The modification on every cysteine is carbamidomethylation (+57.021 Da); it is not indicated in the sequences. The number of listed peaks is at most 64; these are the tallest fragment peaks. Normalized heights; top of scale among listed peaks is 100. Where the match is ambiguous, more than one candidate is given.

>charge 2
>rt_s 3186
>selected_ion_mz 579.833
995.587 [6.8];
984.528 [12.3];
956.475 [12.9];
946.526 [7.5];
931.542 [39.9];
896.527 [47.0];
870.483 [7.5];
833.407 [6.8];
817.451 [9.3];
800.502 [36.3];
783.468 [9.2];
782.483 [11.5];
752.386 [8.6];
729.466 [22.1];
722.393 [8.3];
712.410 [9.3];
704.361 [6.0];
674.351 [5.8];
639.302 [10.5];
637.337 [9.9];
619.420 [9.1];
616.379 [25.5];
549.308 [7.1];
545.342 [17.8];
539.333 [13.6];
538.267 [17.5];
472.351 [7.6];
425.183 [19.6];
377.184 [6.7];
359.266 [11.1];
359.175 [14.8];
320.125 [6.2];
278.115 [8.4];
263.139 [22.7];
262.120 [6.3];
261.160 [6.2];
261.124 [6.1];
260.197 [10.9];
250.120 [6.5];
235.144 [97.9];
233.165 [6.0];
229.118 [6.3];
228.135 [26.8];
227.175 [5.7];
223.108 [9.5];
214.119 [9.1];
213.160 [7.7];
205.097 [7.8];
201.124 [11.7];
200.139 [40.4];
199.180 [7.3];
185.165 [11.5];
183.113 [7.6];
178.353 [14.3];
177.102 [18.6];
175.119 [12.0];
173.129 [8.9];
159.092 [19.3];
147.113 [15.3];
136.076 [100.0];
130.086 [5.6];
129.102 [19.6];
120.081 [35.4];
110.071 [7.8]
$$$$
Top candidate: YVNYFIVLK (prob. 99%)
Elemental formula: C59H87N11O13
Calculated monoisotopic mass: 1157.6485 Da
Bonds covered: 8 of 8
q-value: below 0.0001
Neutral mass: 1157.651 Da
Residues the ladder does not order: none
Interpreted peaks: 120.081 (imm F); 129.102 (y1-H2O); 130.086 (y1-NH3); 136.076 (imm Y); 147.113 (y1); 235.144 (a2); 260.197 (y2); 263.139 (b2); 359.175 (b3-H2O); 359.266 (y3); 377.184 (b3); 425.183 (NYF internal); 472.351 (y4); 538.267 (NYFI internal); 619.420 (y5); 782.483 (y6); 896.527 (y7); 995.587 (y8)
Further peaks fit a co-eluting peptide: GFGFITFDEK, 2+, precursor 580.79. Ions: 205.097 (b2); 262.120 (b3); 639.302 (y5); 752.386 (y6); 956.475 (y8)

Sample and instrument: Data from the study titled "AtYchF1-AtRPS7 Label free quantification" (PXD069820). Sample: Arabidopsis thaliana. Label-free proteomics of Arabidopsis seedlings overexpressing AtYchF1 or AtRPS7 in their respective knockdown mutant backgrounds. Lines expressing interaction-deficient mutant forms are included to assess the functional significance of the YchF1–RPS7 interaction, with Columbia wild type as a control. Experimental condition: material: whole seedlings; time: 11 days old. The sample was digested using trypsin. The peptide ions were fragmented by HCD; the mass spectrometer was Orbitrap Fusion Lumos.